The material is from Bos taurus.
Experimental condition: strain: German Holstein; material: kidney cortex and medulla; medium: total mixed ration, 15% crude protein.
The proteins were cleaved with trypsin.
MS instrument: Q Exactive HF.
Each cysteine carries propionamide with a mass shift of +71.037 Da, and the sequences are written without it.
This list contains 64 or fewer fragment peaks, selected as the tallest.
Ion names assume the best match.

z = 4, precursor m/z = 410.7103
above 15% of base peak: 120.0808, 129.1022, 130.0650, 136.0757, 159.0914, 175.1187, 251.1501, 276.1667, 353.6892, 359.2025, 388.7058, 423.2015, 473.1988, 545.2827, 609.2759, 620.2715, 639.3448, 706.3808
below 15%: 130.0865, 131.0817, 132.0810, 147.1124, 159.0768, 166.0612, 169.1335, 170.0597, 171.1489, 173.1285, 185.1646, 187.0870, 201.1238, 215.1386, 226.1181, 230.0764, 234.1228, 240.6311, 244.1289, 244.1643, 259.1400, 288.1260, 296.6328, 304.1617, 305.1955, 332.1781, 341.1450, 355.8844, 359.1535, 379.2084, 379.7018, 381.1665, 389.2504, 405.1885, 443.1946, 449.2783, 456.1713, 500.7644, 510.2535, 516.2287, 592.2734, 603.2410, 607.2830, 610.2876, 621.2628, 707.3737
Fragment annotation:
y1 +R	175.1187
y2 +T	276.1667
y3 +L	389.2504
y5 +SY	639.3448
y6(2+) +H	388.7058
b2 +IH	251.1501
b3 +Q	379.2084
y2-NH3	259.1400
y6-H2O(2+)	379.7018
y8-H2O(2+)	500.7644
immonium Y	136.0757
ID: IHQENELHSYLTR, probability 0.99
PTMs: none | Formula: C71H110N22O23 | Theoretical neutral mass: 1638.8114 Da | Precursor error: +0.4 ppm | Neutral mass: 1638.812 Da | Order not fixed by the main ion series: I1-H2, E4-L7, S9-Y10